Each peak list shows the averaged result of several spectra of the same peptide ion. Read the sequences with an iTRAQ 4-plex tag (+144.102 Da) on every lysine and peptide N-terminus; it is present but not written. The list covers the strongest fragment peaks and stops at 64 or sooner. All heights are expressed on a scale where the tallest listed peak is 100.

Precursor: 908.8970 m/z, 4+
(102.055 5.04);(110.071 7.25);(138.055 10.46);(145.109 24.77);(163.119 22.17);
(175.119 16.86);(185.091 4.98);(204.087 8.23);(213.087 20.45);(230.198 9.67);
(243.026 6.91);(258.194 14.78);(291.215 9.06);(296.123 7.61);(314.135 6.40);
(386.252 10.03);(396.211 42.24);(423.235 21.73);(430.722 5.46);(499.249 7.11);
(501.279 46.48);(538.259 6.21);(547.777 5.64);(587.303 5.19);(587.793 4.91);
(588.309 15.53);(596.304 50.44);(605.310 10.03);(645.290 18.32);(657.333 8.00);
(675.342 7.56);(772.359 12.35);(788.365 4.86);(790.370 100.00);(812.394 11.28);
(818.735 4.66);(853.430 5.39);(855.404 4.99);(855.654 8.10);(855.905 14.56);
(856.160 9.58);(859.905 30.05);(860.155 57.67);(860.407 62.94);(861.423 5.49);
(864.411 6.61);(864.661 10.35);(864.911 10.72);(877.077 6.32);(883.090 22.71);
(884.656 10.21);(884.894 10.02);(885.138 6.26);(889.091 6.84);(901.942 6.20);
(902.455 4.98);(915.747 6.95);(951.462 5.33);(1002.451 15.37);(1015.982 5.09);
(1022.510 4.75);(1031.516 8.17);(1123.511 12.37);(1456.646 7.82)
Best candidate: LQDSSDPDTGSEEEVSSRLS(+79.97)PPHS(+79.97)PRDFTR (prob. 0.75); LQDSSDPDTGS(+79.97)EEEVSSRLSPPHS(+79.97)PRDFTR (prob. 0.10); LQDSSDPDTGSEEEVS(+79.97)SRLSPPHS(+79.97)PRDFTR (prob. 0.05); LQDSSDPDTGSEEEVSS(+79.97)RLSPPHS(+79.97)PRDFTR (prob. 0.05)
Localization is not certain.
Protein's organism: Mus musculus
Peak labels for the first candidate:
(102.055 5.04) [immonium E];(110.071 7.25) [immonium H];(138.055 10.46) [?];(145.109 24.77) [tag ion];(163.119 22.17) [?];
(175.119 16.86) [y1];(185.091 4.98) [internal DP-CO];(204.087 8.23) [?];(213.087 20.45) [internal DP];(230.198 9.67) [a1];
(243.026 6.91) [?];(258.194 14.78) [b1];(291.215 9.06) [?];(296.123 7.61) [internal PDT-H2O];(314.135 6.40) [internal PDT];
(386.252 10.03) [b2];(396.211 42.24) [y6 2+];(423.235 21.73) [y3];(430.722 5.46) [y7-H3PO4 2+];(499.249 7.11) [y8-H3PO4 2+];
(501.279 46.48) [b3];(538.259 6.21) [y4];(547.777 5.64) [y9-H3PO4 2+];(587.303 5.19) [?];(587.793 4.91) [?];
(588.309 15.53) [b4];(596.304 50.44) [y10-H3PO4 2+];(605.310 10.03) [?];(645.290 18.32) [y10 2+];(657.333 8.00) [b5-H2O];
(675.342 7.56) [b5];(772.359 12.35) [b6-H2O];(788.365 4.86) [?];(790.370 100.00) [b6];(812.394 11.28) [?];
(818.735 4.66) [?];(853.430 5.39) [?];(855.404 4.99) [?];(855.654 8.10) [?];(855.905 14.56) [?];
(856.160 9.58) [?];(859.905 30.05) [?];(860.155 57.67) [?];(860.407 62.94) [?];(861.423 5.49) [?];
(864.411 6.61) [?];(864.661 10.35) [?];(864.911 10.72) [?];(877.077 6.32) [?];(883.090 22.71) [?];
(884.656 10.21) [?];(884.894 10.02) [?];(885.138 6.26) [?];(889.091 6.84) [?];(901.942 6.20) [?];
(902.455 4.98) [?];(915.747 6.95) [?];(951.462 5.33) [?];(1002.451 15.37) [b8];(1015.982 5.09) [?];
(1022.510 4.75) [?];(1031.516 8.17) [?];(1123.511 12.37) [b20-H3PO4 2+];(1456.646 7.82) [?]

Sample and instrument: The sample derives from Mus musculus. For these spectra the fragmentation method was HCD.